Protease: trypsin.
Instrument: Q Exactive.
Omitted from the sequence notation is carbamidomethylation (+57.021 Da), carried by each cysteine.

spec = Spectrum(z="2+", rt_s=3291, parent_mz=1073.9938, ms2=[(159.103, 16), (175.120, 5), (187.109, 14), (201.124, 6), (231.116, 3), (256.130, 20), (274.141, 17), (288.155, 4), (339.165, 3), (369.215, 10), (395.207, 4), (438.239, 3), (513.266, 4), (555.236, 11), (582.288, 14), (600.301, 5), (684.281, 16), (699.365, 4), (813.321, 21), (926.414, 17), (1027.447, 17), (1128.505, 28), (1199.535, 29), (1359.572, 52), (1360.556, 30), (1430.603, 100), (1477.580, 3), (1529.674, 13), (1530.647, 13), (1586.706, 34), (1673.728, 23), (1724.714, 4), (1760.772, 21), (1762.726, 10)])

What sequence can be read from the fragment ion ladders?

Precursor at m/z 1073.9938 and 2+, hence neutral mass 2145.973 Da.

In the y series, reading runs from the C-terminus and begins at water plus a proton (19.018):
y1 175.120: +156.102 = R
y3 395.207: +220.087 = tentatively G + Y, order unknown
y4 555.236: +160.029 = C(+57.02)
y5 684.281: +129.045 = E
y6 813.321: +129.040 = E
y7 926.414: +113.093 = L/I
y8 1027.447: +101.033 = T
y9 1128.505: +101.058 = T
y10 1199.535: +71.030 = A
y11 1359.572: +160.037 = C(+57.02)
y12 1430.603: +71.031 = A
y13 1529.674: +99.071 = V
y14 1586.706: +57.032 = G
y15 1673.728: +87.022 = S
y16 1760.772: +87.044 = S
From the end of the y ladder to the whole peptide (MH+): 386.21 = a stretch that the mass alone does not identify

b fragments, read from the N-terminus, starting with one proton (1.007):
b2 187.109: +186.102 = tentatively S + V, order unknown
b3 274.141: +87.032 = S

b 274.141 plus y 1760.772 differs from the neutral mass plus two protons by 113.07 = L/I

Sequence with mass gaps: (186.102 Da)SLSSGVACATTLEEC(220.087 Da)R. Any L could be I.

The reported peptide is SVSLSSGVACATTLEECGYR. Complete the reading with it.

186.102 = SV (calculated 186.100)
220.087 = GY (calculated 220.085)
The peptide's calculated mass is 2145.967 Da.

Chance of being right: 0.99
Ion assignments: 1430.603 (y12); 1359.572 (y11); 1586.706 (y14); 1199.535 (y10); 1128.505 (y9); 1673.728 (y15); 1760.772 (y16); 813.321 (y6); 256.130 (b3-H2O); 926.414 (y7); 274.141 (b3); 1027.447 (y8); 684.281 (y5); 187.109 (b2); 1529.674 (y13); 555.236 (y4); 369.215 (b4-H2O); 201.124 (internal SL); 175.120 (y1); 600.301 (b7-H2O); 395.207 (y3); 288.155 (internal SLS); 699.365 (b8-H2O)